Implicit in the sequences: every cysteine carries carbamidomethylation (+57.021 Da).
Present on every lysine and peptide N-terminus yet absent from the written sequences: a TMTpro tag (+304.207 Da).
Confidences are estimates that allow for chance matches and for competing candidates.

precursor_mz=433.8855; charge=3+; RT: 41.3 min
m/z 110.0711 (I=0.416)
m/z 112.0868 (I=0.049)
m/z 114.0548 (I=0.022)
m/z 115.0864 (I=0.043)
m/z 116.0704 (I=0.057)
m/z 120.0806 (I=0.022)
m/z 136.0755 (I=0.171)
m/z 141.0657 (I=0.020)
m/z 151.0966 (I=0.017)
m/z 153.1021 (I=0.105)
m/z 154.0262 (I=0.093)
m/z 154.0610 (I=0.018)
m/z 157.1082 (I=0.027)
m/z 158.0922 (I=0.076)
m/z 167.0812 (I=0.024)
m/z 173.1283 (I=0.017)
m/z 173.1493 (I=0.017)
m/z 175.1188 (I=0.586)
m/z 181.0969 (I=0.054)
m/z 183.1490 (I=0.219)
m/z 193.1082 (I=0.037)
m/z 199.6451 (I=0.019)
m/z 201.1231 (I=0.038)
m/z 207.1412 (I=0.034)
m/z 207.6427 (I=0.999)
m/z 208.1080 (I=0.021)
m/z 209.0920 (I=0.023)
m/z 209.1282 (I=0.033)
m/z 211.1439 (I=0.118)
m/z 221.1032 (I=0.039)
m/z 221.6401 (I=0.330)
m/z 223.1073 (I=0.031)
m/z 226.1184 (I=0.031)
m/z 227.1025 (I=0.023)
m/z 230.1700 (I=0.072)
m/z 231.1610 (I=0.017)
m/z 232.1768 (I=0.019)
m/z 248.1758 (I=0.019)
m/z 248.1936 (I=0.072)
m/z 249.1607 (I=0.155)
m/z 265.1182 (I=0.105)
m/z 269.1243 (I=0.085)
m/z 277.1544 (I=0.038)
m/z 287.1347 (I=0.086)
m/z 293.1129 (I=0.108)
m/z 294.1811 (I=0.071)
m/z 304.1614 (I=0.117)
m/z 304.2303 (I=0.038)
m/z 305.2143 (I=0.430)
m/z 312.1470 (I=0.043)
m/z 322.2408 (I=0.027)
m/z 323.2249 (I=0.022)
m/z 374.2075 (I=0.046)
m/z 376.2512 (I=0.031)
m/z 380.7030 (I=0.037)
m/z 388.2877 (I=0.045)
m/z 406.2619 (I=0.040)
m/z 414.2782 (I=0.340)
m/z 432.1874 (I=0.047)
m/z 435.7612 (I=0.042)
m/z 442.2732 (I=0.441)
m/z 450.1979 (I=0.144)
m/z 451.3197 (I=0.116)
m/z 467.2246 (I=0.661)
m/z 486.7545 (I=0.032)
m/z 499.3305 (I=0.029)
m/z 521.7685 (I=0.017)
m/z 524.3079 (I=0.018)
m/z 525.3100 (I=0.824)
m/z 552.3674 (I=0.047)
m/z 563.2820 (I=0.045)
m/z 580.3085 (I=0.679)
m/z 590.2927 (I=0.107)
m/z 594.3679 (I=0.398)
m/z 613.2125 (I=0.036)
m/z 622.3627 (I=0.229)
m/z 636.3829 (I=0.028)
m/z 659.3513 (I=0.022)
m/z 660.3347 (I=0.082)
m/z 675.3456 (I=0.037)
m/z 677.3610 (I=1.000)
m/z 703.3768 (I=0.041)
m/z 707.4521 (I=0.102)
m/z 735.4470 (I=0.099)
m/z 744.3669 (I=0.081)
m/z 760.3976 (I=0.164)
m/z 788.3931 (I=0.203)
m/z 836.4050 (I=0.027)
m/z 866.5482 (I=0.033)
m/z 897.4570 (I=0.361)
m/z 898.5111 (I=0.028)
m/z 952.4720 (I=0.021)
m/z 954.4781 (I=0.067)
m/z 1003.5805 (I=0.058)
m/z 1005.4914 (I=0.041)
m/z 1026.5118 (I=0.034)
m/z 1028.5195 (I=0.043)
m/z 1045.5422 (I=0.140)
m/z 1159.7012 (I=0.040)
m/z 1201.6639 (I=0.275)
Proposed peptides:
1) HT(+79.97)PLYER 99%
Mods: phosphorylation on T2; Calculated monoisotopic mass: 1298.6345 Da; Mass error: +0.1 ppm; Explained intensity: 62%; Backbone bonds with an ion: 6 of 6; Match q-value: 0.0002; Source protein: Constitutive coactivator of PPAR-gamma-like protein 1 (FAM120A, Q6A0A9); Residues: 425-431; Neutral mass: 1298.635 Da; Order taken from the database: none
Annotated peaks: 677.3610 -> y5+ | 525.3100 -> b2-H3PO4+ | 580.3085 -> y4+ | 467.2246 -> y3+ | 175.1188 -> y1+ | 442.2732 -> b1+ | 305.2143 -> whole tag | 110.0711 -> immonium H | 414.2782 -> a1+ | 221.6401 -> b1++ | 622.3627 -> b3-H3PO4+ | 183.1490 -> internal PL-CO | 136.0755 -> immonium Y | 760.3976 -> y6-H3PO4+ | 249.1607 -> internal LY-CO | 450.1979 -> y3-NH3+ | 211.1439 -> internal PL | 304.1614 -> y2+ | 293.1129 -> internal YE | 265.1182 -> internal YE-CO | 735.4470 -> b4-H3PO4+ | 287.1347 -> y2-NH3+ | 660.3347 -> y5-NH3+ | 158.0922 -> y1-NH3+ | 112.0868 -> immonium R-NH3 | 374.2075 -> internal PLY | 563.2820 -> y4-NH3+ | 312.1470 -> b2++ | 277.1544 -> internal LY | 380.7030 -> y6-H3PO4++ | 898.5111 -> b5-H3PO4+ | 157.1082 -> y1-H2O+ | 659.3513 -> y5-H2O+

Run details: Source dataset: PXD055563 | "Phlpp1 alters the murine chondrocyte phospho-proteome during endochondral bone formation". Sample organism: Mus musculus. Conditions of this sample: material: chondrocytes; extract: phosphopeptide enriched (Fe-NTA); fraction: 11. Protein digestion was performed with trypsin. These spectra were measured on Orbitrap Fusion Lumos.